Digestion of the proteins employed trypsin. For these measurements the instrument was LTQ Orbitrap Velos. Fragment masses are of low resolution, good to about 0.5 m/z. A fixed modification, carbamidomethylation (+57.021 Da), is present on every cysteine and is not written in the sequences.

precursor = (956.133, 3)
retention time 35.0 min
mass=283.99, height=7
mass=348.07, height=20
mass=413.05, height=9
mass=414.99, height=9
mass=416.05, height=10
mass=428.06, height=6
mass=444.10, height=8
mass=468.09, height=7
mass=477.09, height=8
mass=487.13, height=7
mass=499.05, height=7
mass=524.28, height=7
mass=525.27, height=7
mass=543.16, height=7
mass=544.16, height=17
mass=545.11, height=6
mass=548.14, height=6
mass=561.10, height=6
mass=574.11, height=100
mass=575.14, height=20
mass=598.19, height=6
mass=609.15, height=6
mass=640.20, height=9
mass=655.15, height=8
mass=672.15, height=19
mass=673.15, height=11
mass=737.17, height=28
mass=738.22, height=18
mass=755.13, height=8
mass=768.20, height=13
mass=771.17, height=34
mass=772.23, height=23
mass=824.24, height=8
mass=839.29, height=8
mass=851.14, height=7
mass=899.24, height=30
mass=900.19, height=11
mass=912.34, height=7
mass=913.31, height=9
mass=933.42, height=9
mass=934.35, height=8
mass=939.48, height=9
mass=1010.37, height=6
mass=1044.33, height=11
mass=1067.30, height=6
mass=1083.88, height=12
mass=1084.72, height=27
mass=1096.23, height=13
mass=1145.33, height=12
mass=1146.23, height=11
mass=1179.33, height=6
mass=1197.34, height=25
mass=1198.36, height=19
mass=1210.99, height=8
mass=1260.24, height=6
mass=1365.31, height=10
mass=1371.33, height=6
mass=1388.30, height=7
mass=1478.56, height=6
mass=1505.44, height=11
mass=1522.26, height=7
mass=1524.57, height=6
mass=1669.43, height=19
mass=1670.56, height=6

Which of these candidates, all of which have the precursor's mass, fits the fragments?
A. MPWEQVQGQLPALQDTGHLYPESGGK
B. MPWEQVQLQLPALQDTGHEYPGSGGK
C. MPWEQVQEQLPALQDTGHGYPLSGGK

Answer: A (MPWEQVQGQLPALQDTGHLYPESGGK).

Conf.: 0.99
Fragment annotation:
- 574.11: y6
- 771.17: b6
- 899.24: b7
- 737.17: y7
- 1197.34: b10
- 348.07: y4
- 575.14: y6 isotope
- 1198.36: b10 isotope
- 672.15: b5
- 544.16: b4
- 1145.33: y11
- 1044.33: y10
- 900.19: b7 isotope
- 414.99: b3
- 655.15: b5-NH3
- 477.09: y5
- 1478.56: b13
- 545.11: b4 isotope
- 1067.30: b9-NH3
- 1179.33: b10-H2O